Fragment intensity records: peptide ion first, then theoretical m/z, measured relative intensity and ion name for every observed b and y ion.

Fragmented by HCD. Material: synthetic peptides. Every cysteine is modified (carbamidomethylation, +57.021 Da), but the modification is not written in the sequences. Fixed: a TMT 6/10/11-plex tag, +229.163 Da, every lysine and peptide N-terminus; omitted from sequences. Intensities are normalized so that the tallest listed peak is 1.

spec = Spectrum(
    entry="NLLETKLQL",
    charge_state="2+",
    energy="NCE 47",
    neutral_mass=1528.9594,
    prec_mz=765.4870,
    ms2=[(132.102, 0.01, "y1"), (260.160, 0.02, "y2"), (344.213, 1.00, "b1"), (457.297, 0.59, "b2"), (570.381, 0.31, "b3"), (579.368, 0.06, "b6^2"), (635.910, 0.01, "b7^2"), (699.424, 0.32, "b4"), (730.502, 0.05, "y4"), (800.472, 0.12, "b5"), (831.550, 0.05, "y5"), (960.593, 0.03, "y6"), (1073.677, 0.02, "y7")]
)

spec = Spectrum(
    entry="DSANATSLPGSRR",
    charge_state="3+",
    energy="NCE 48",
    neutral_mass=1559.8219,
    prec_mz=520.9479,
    ms2=[(175.119, 0.81, "y1"), (238.140, 0.02, "y4^2"), (286.667, 0.34, "y5^2"), (331.220, 0.02, "y2"), (343.209, 0.02, "y6^2"), (345.197, 0.23, "b1"), (418.252, 0.02, "y3"), (432.229, 0.38, "b2"), (475.274, 0.24, "y4"), (503.266, 0.59, "b3"), (572.326, 0.26, "y5"), (608.823, 0.03, "y12^2"), (617.309, 1.00, "b4"), (685.410, 0.02, "y6"), (688.346, 0.32, "b5"), (789.394, 0.11, "b6"), (876.426, 0.05, "b7")]
)

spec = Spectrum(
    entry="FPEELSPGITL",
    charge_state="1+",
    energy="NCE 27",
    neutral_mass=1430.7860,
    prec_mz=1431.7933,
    ms2=[(377.239, 0.26, "b1"), (500.308, 0.17, "y5"), (587.340, 0.06, "y6"), (603.334, 0.10, "b3"), (732.377, 0.24, "b4"), (845.461, 0.48, "b5"), (932.493, 1.00, "b6"), (1055.562, 0.29, "y10"), (1086.567, 0.08, "b8"), (1199.651, 0.37, "b9"), (1300.699, 0.15, "b10")]
)

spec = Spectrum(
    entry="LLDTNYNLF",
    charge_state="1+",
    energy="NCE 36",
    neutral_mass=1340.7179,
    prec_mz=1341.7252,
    ms2=[(343.254, 0.72, "b1"), (456.338, 0.30, "b2"), (571.365, 1.00, "b3"), (672.413, 0.23, "b4"), (786.456, 0.42, "b5"), (949.519, 0.09, "b6"), (1063.562, 0.10, "b7")]
)

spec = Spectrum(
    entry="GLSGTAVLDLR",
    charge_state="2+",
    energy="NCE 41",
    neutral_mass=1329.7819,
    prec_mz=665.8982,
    ms2=[(175.119, 0.28, "y1"), (287.192, 0.12, "b1"), (288.203, 1.00, "y2"), (400.276, 0.08, "b2"), (403.230, 0.02, "y3"), (487.308, 0.06, "b3"), (516.314, 0.01, "y4"), (544.329, 0.04, "b4"), (645.377, 0.14, "b5"), (686.420, 0.01, "y6"), (716.414, 0.27, "b6"), (815.482, 0.14, "b7"), (844.489, 0.02, "y8"), (928.567, 0.03, "b8"), (931.521, 0.04, "y9"), (1043.593, 0.15, "b9"), (1044.605, 0.06, "y10")]
)

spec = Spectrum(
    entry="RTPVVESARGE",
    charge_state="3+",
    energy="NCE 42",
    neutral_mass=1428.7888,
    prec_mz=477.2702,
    ms2=[(148.060, 0.10, "y1"), (193.639, 0.25, "b1^2"), (205.082, 0.13, "y2"), (244.163, 0.10, "b2^2"), (342.224, 0.18, "b4^2"), (361.183, 0.07, "y3"), (386.271, 0.07, "b1"), (391.758, 0.10, "b5^2"), (432.220, 0.14, "y4"), (456.279, 0.40, "b6^2"), (499.795, 0.32, "b7^2"), (519.252, 0.96, "y5"), (535.314, 0.12, "b8^2"), (584.372, 0.03, "b3"), (648.295, 1.00, "y6"), (683.440, 0.14, "b4"), (747.363, 0.99, "y7"), (782.509, 0.05, "b5"), (846.432, 0.19, "y8"), (911.551, 0.07, "b6"), (943.484, 0.40, "y9"), (998.583, 0.03, "b7"), (1044.532, 0.07, "y10")]
)

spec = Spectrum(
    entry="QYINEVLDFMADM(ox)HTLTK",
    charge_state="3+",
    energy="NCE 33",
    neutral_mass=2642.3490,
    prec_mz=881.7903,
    ms2=[(120.081, 0.22, "immonium F"), (358.229, 0.22, "b1"), (376.276, 0.56, "y1"), (414.761, 0.29, "y5^2"), (477.323, 0.51, "y2"), (488.278, 0.40, "y6^2"), (521.292, 0.17, "b2"), (545.792, 0.11, "y7^2"), (581.310, 0.13, "y8^2"), (590.407, 0.77, "y3"), (634.376, 0.21, "b3"), (646.831, 0.15, "y9^2"), (691.455, 1.00, "y4"), (720.365, 0.19, "y10^2"), (748.419, 0.14, "b4"), (828.514, 0.48, "y5"), (877.462, 0.53, "b5"), (975.549, 0.09, "y6"), (976.530, 0.38, "b6"), (976.958, 0.09, "b14^2"), (1027.482, 0.10, "b15^2"), (1089.614, 0.15, "b7"), (1090.576, 0.13, "y7"), (1161.614, 0.15, "y8"), (1204.641, 0.52, "b8"), (1668.814, 0.12, "b12")]
)